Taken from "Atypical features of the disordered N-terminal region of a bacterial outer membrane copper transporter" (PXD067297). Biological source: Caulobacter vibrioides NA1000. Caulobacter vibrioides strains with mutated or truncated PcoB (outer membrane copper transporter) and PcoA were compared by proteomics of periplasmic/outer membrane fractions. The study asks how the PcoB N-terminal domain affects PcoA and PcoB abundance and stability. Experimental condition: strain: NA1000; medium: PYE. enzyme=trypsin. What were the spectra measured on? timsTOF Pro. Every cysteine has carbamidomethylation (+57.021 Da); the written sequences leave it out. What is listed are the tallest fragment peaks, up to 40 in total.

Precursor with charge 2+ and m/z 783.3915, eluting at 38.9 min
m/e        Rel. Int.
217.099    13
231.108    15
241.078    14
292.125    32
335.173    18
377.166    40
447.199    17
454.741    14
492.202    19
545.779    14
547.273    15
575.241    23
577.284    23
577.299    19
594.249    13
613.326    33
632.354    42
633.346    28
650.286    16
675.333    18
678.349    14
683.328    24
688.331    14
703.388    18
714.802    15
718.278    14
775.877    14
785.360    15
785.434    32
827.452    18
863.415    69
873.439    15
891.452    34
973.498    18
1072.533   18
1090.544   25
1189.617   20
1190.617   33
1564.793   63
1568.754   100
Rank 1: SFGATLTNVQAVTQE
Assignment confidence: very high, 99%
Alternative assignments: nothing close
Calculated monoisotopic mass: 1564.7733 Da | Share of listed intensity explained: 26% | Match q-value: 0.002 | From protein: ABC membrane transporter, periplasmic component (CCNA_02405, A0A0H3C9P7) | Organism: Caulobacter vibrioides | Measured neutral mass: 1564.768 Da | Termini: one end was not made by the enzyme | Residues the ladder does not order: S1-G3, A4-L6, N8-V9, T13-E15
Matched peaks: y3 = 377.166, b9 = 891.452, b3 = 292.125, b11 = 1090.544, b12 = 1189.617, b6 = 577.299, b11-H2O = 1072.533, y6 = 675.333, y5 = 547.273, b9-H2O = 873.439, b7 = 678.349, b2-H2O = 217.099